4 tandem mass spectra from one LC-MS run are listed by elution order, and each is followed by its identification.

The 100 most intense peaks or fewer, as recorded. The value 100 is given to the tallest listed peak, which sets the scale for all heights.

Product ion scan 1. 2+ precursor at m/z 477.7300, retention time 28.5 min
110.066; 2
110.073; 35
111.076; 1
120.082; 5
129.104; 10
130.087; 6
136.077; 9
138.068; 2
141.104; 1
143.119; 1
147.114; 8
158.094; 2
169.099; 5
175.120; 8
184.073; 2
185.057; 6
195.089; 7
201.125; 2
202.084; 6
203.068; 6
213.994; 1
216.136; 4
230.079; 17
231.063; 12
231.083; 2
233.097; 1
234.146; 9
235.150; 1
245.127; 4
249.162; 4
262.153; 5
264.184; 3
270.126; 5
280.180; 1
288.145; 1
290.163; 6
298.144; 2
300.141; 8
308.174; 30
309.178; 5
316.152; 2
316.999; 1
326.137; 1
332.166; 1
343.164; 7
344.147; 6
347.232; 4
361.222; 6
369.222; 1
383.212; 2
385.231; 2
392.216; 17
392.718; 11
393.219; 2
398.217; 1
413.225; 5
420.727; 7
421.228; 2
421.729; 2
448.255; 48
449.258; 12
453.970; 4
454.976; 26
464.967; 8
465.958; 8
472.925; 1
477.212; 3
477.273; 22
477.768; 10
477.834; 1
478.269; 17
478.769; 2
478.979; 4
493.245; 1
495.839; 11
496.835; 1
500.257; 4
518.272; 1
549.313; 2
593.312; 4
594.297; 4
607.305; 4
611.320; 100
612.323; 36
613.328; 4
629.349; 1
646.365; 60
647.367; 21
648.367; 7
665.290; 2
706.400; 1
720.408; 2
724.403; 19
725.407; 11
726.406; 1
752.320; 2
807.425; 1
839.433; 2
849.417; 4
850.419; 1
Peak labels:
m/z 175.120: y1 +R
m/z 262.153: y2 +S
m/z 361.222: y3 +V
m/z 448.255: y4 +S
m/z 611.320: y5 +Y
m/z 724.403: y6 +I
m/z 839.433: y7 +D
m/z 231.063: b2 +N[Deamidated]D
m/z 344.147: b3 +I
m/z 158.094: y1-NH3
m/z 245.127: y2-NH3
m/z 593.312: y5-H2O
m/z 594.297: y5-NH3
m/z 706.400: y6-H2O
m/z 326.137: b3-H2O
m/z 203.068: a2
m/z 316.152: a3
m/z 136.077: immonium Y
m/z 449.258: y4 iso1
m/z 612.323: y5 iso1
m/z 613.328: y5 iso2
m/z 725.407: y6 iso1
m/z 726.406: y6 iso2
Proposed sequence: N[Deamidated]DIYSVSR [fairly high, 90%]
Formula: C40H63N11O16 | Calculated mass: 953.4454 Da | From protein: ATP-dependent RNA helicase SUPV3L1, mitochondrial (SUPV3L1, Q8IYB8)
Likely also present: LGHPAMLSK (2+), giving y1 147.114, y2 234.146, b3 308.174, y3 347.232, y5 549.313, b6 607.305, y6 646.365, b8 807.425

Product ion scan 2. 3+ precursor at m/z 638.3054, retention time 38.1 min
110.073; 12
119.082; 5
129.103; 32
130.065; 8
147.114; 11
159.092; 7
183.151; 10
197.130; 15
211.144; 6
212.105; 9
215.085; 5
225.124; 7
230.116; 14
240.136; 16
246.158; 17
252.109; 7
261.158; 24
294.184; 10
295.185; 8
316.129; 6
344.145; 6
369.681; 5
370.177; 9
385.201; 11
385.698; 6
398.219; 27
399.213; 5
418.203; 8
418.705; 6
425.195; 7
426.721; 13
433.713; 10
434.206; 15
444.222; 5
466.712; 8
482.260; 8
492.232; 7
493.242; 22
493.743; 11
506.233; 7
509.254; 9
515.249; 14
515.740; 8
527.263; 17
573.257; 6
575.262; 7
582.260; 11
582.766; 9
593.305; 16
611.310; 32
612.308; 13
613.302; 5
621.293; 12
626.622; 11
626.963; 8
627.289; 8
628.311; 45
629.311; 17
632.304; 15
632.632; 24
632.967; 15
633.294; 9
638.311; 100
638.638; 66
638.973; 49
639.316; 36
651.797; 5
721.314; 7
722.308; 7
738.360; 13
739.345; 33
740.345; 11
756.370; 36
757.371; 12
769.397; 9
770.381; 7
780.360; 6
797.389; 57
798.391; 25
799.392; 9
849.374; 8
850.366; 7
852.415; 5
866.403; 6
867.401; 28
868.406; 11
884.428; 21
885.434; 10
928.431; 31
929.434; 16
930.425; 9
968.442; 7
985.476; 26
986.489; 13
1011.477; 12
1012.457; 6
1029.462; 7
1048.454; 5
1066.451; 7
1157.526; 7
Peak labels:
m/z 147.114: y1 +K
m/z 261.158: y2 +N
m/z 398.219: y3 +H
m/z 527.263: y4 +E
m/z 628.311: y5 +T
m/z 756.370: y6 +Q
m/z 884.428: y7 +Q
m/z 985.476: y8 +T
m/z 493.242: y8(2+)
m/z 651.797: y10(2+) +WM
m/z 780.360: y12(2+) +KE
m/z 225.124: b2 +[Gln->pyro-Glu]-QL
m/z 482.260: b4 +EK
m/z 611.310: b5 +E
m/z 797.389: b6 +W
m/z 928.431: b7 +M
m/z 1029.462: b8 +T
m/z 515.249: b8(2+)
m/z 1157.526: b9 +Q
m/z 129.103: y1-H2O
m/z 509.254: y4-H2O
m/z 738.360: y6-H2O
m/z 739.345: y6-NH3
m/z 369.681: y6-H2O(2+)
m/z 370.177: y6-NH3(2+)
m/z 866.403: y7-H2O
m/z 867.401: y7-NH3
m/z 433.713: y7-H2O(2+)
m/z 434.206: y7-NH3(2+)
m/z 968.442: y8-NH3
m/z 593.305: b5-H2O
m/z 1011.477: b8-H2O
m/z 1012.457: b8-NH3
m/z 506.233: b8-H2O(2+)
m/z 197.130: a2
m/z 769.397: a6
m/z 632.304: precursor-H2O(3+)
m/z 632.632: precursor-NH3(3+)
m/z 212.105: internal-TQ-H2O
m/z 230.116: internal-TQ
m/z 252.109: internal-HN
m/z 316.129: internal-EW
m/z 110.073: immonium H
m/z 159.092: immonium W
m/z 493.743: y8(2+) iso1
m/z 612.308: b5 iso1
m/z 629.311: y5 iso1
m/z 632.967: precursor-NH3(3+) iso1
m/z 740.345: y6-NH3 iso1
m/z 757.371: y6 iso1
m/z 798.391: b6 iso1
m/z 799.392: b6 iso2
m/z 868.406: y7-NH3 iso1
m/z 885.434: y7 iso1
m/z 929.434: b7 iso1
Proposed sequence: [Gln->pyro-Glu]-QLEKEWMTQQTEHNK [high, 99%]
Formula: C82H125N23O28S | Calculated mass: 1911.8785 Da | From protein: ATP-dependent RNA helicase SUPV3L1, mitochondrial (SUPV3L1, Q8IYB8)

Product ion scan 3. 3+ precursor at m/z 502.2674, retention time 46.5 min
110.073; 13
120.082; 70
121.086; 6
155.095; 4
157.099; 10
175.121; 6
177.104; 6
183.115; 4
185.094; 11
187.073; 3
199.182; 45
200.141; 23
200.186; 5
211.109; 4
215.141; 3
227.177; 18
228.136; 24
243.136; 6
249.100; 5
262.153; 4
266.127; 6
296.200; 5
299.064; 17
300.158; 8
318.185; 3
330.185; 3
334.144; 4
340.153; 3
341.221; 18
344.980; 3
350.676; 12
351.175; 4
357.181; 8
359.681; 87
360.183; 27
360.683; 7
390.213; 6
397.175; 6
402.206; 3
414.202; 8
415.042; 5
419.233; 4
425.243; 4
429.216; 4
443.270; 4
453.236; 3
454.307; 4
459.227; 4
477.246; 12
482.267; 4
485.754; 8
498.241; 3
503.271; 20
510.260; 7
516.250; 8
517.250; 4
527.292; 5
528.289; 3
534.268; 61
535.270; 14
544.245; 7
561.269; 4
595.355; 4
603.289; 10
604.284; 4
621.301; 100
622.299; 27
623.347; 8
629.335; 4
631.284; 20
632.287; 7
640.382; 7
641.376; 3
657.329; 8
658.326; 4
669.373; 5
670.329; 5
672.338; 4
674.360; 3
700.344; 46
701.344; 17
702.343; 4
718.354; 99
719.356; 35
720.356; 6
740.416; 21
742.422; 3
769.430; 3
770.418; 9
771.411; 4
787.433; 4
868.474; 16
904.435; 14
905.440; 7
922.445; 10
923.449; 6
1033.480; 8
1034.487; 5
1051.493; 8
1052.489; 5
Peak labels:
m/z 175.121: y1 +R
m/z 262.153: y2 +S
m/z 390.213: y3 +Q
m/z 477.246: y4 +S
m/z 534.268: y5 +G
m/z 621.301: y6 +S
m/z 718.354: y7 +P
m/z 359.681: y7(2+)
m/z 922.445: y9 +GF
m/z 1051.493: y10 +E
m/z 227.177: b2 +LL
m/z 341.221: b3 +N
m/z 454.307: b4 +L
m/z 603.289: y6-H2O
m/z 700.344: y7-H2O
m/z 350.676: y7-H2O(2+)
m/z 904.435: y9-H2O
m/z 1033.480: y10-H2O
m/z 623.347: b6-NH3
m/z 769.430: b7-H2O
m/z 770.418: b7-NH3
m/z 199.182: a2
m/z 157.099: internal-PS-CO
m/z 185.094: internal-PS
m/z 187.073: internal-EG
m/z 200.141: internal-LN-CO
m/z 215.141: internal-LE-CO
m/z 228.136: internal-LN
m/z 243.136: internal-LE
m/z 300.158: internal-LEG
m/z 334.144: internal-EGF
m/z 357.181: internal-NLE
m/z 414.202: internal-NLEG
m/z 120.082: immonium F
m/z 121.086: immonium F iso1
m/z 200.186: a2 iso1
m/z 351.175: y7-H2O(2+) iso1
m/z 360.183: y7(2+) iso1
m/z 360.683: y7(2+) iso2
m/z 535.270: y5 iso1
m/z 622.299: y6 iso1
m/z 701.344: y7-H2O iso1
m/z 702.343: y7-H2O iso2
m/z 719.356: y7 iso1
m/z 720.356: y7 iso2
m/z 905.440: y9-H2O iso1
m/z 923.449: y9 iso1
m/z 1034.487: y10-H2O iso1
m/z 1052.489: y10 iso1
Proposed sequence: LLNLEGFPSGSQSR [high, 99%]
Formula: C65H105N19O22 | Calculated mass: 1503.7682 Da | From protein: ATP-dependent RNA helicase SUPV3L1, mitochondrial (SUPV3L1, Q8IYB8)

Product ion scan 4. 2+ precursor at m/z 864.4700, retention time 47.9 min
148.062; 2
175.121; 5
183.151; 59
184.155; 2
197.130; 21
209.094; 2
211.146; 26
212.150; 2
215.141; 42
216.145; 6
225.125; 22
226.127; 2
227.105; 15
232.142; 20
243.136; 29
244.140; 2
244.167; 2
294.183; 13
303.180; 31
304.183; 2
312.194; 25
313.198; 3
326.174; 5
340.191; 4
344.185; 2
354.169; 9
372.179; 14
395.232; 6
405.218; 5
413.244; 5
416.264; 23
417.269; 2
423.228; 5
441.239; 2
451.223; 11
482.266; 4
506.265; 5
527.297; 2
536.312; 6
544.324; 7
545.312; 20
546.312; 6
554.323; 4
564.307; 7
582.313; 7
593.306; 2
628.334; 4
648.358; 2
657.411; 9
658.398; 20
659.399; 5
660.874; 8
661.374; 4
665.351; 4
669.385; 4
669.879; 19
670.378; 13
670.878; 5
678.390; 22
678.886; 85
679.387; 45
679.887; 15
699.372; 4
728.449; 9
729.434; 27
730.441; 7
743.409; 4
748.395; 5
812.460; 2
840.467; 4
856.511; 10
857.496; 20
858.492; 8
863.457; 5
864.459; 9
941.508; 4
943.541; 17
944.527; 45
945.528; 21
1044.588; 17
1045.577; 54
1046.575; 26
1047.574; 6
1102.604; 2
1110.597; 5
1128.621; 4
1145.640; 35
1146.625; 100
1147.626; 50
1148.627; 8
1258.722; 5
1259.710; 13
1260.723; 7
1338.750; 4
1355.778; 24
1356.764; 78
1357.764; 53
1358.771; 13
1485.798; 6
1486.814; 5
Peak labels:
m/z 175.121: y1 +R
m/z 232.142: y2 +G
m/z 303.180: y3 +A
m/z 416.264: y4 +I
m/z 545.312: y5 +Q[Deamidated]
m/z 658.398: y6 +L
m/z 729.434: y7 +A
m/z 857.496: y8 +Q
m/z 944.527: y9 +S
m/z 1045.577: y10 +T
m/z 1146.625: y11 +T
m/z 1259.710: y12 +I
m/z 1356.764: y13 +P
m/z 678.886: y13(2+)
m/z 1485.798: y14 +E
m/z 743.409: y14(2+)
m/z 243.136: b2 +EL
m/z 372.179: b3 +E
m/z 582.313: b5 +PI
m/z 840.467: y8-NH3
m/z 1128.621: y11-H2O
m/z 1338.750: y13-H2O
m/z 669.879: y13-H2O(2+)
m/z 225.125: b2-H2O
m/z 354.169: b3-H2O
m/z 451.223: b4-H2O
m/z 564.307: b5-H2O
m/z 665.351: b6-H2O
m/z 215.141: a2
m/z 344.185: a3
m/z 554.323: a5
m/z 183.151: internal-PI-CO
m/z 209.094: internal-EP-H2O
m/z 211.146: internal-PI
m/z 227.105: internal-EP
m/z 294.183: internal-PIT-H2O
m/z 312.194: internal-PIT
m/z 340.191: internal-LEP
m/z 413.244: internal-PITT
m/z 441.239: internal-EPIT
m/z 628.334: internal-PITTSQ
m/z 184.155: internal-PI-CO iso1
m/z 212.150: internal-PI iso1
m/z 216.145: a2 iso1
m/z 226.127: b2-H2O iso1
m/z 244.140: b2 iso1
m/z 304.183: y3 iso1
m/z 313.198: internal-PIT iso1
m/z 417.269: y4 iso1
m/z 546.312: y5 iso1
m/z 659.399: y6 iso1
m/z 670.378: y13-H2O(2+) iso1
m/z 670.878: y13-H2O(2+) iso2
m/z 679.387: y13(2+) iso1
m/z 679.887: y13(2+) iso2
m/z 730.441: y7 iso1
m/z 858.492: y8 iso1
m/z 945.528: y9 iso1
m/z 1046.575: y10 iso1
m/z 1047.574: y10 iso2
m/z 1147.626: y11 iso1
m/z 1148.627: y11 iso2
m/z 1260.723: y12 iso1
m/z 1357.764: y13 iso1
m/z 1358.771: y13 iso2
m/z 1486.814: y14 iso1
Proposed sequence: ELEPITTSQALQ[Deamidated]IAGR [high, 99%]
Formula: C74H126N20O27 | Calculated mass: 1726.9101 Da | From protein: ATP-dependent RNA helicase SUPV3L1, mitochondrial (SUPV3L1, Q8IYB8)

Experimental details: Sample source (organism): Homo sapiens. The protein sample was treated with trypsin for digestion. The peptide ions were fragmented by HCD.